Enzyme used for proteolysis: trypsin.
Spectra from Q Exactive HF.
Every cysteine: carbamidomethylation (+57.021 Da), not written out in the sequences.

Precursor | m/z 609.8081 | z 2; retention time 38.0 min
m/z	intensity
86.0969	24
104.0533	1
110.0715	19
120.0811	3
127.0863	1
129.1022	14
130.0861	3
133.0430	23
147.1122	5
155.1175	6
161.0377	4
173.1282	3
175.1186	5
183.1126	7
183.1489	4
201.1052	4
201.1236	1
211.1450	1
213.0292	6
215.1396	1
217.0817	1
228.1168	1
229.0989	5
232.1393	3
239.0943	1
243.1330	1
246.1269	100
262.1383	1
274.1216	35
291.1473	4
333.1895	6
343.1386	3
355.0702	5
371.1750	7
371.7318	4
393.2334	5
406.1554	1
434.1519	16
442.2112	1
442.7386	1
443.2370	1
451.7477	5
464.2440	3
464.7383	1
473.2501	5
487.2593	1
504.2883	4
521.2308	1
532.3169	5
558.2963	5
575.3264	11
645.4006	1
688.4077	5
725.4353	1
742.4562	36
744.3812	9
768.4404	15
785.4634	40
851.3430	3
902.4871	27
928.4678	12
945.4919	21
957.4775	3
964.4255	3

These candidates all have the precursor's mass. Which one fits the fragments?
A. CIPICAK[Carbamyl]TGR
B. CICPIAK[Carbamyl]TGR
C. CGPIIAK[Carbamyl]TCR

Answer: B (CICPIAK[Carbamyl]TGR). The b and y ion matches total 9 for A, 12 for B and 2 for C.

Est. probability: 90%
Matched peaks:
86.0969 → imm. L/I
133.0430 → a_1
175.1186 → y_1
183.1489 → int. PI-CO
211.1450 → int. PI
232.1393 → y_2
246.1269 → a_2
274.1216 → b_2
333.1895 → y_3
371.1750 → int. ICP
393.2334 → y_7^2
406.1554 → a_3
434.1519 → b_3
442.2112 → int. CPIA
464.2440 → y_8-H2O^2
464.7383 → y_8-NH3^2
473.2501 → y_8^2
487.2593 → y_4-NH3
504.2883 → y_4
558.2963 → y_5-NH3
575.3264 → y_5
688.4077 → y_6
768.4404 → y_7-NH3
785.4634 → y_7
928.4678 → y_8-NH3
945.4919 → y_8